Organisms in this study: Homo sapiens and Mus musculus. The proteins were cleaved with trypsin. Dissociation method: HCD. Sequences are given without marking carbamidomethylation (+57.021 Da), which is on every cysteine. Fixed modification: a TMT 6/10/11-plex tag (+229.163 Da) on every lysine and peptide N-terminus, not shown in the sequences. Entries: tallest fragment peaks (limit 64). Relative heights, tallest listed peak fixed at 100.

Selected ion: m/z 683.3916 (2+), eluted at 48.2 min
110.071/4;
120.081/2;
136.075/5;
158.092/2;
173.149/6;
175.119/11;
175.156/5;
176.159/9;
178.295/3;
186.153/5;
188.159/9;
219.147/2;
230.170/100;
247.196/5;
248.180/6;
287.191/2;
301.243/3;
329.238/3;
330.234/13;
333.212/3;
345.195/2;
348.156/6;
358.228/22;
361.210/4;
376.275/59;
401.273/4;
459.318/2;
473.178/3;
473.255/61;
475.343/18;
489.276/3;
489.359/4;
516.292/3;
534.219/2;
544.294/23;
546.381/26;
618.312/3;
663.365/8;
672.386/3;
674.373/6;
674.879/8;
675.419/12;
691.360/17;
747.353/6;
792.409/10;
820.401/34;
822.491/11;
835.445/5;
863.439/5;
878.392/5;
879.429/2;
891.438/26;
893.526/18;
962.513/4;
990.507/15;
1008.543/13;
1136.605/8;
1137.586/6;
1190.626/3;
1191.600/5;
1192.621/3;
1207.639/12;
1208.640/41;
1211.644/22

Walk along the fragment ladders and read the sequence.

The precursor at m/z 683.3916, charge 2+, has a neutral mass of 1364.769 Da.

y series, read from the C-terminus, starting from water plus a proton (19.018):
y1 376.275: +357.257 = K(+229.16)
y2 475.343: +99.068 = V
y3 546.381: +71.038 = A
y4 675.419: +129.038 = E
y5 822.491: +147.072 = F
y6 893.526: +71.035 = A
Going from the last y ion to the whole peptide (MH+): 472.25 = possibly D + Q, or E + N, or G + W, after taking off the terminal +229.16

b series, read from the N-terminus, beginning at a proton (1.007):
b1 358.228: +357.221 = Q with the terminal +229.16
b2 473.255: +115.027 = D
b3 544.294: +71.039 = A
b4 691.360: +147.066 = F
b5 820.401: +129.041 = E
b6 891.438: +71.037 = A
b7 990.507: +99.069 = V
Gap from the last b ion to MH+ - H2O: 357.26 = K(+229.16)

Peptide: QDAFEAVK | calculated mass: 1364.771 Da.

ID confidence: 99%
Ion assignments: 376.275 y1, 475.343 y2, 546.381 y3, 675.419 y4, 822.491 y5, 893.526 y6, 358.228 b1, 473.255 b2, 544.294 b3, 691.360 b4, 820.401 b5, 891.438 b6, 990.507 b7, 330.234 a1, 516.292 a3, 663.365 a4, 792.409 a5, 863.439 a6, 962.513 a7, 674.879 precursor-NH3^2, 348.156 internal AFE, 120.081 imm. F, 230.170 whole tag